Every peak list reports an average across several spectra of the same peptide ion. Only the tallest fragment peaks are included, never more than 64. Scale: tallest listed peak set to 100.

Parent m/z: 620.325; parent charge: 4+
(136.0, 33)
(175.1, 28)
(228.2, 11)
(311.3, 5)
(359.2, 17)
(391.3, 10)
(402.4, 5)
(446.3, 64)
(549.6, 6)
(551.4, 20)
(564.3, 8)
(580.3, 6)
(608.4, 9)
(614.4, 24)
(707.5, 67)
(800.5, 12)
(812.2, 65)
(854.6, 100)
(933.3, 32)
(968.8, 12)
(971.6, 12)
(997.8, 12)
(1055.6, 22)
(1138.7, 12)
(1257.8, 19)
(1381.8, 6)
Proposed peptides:
  ALYHPVNTYVVHLDLEAPAAER 0.90
Mods: none
Formula: C113H172N30O33
Calculated monoisotopic mass: 2477.2703 Da
Explained intensity: 52%
Cleavages seen: 8 of 21
Residues the ladder does not order: A1-H4, P5-V11, H12-L13, L15-E16, A19-E21
Ion assignments: 136.0 Y immonium, 175.1 y1, 446.3 y4, 564.3 b5-H2O, 614.4 y6, 812.2 b14(2+), 933.3 b16(2+), 968.8 b17(2+), 971.6 y9, 997.8 y18(2+), 1138.7 y20-H2O(2+), 1257.8 b11

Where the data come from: The sample was taken from Zea mays. Acquired with HCD fragmentation. Low-resolution MS/MS; allow 0.5 m/z on fragment masses.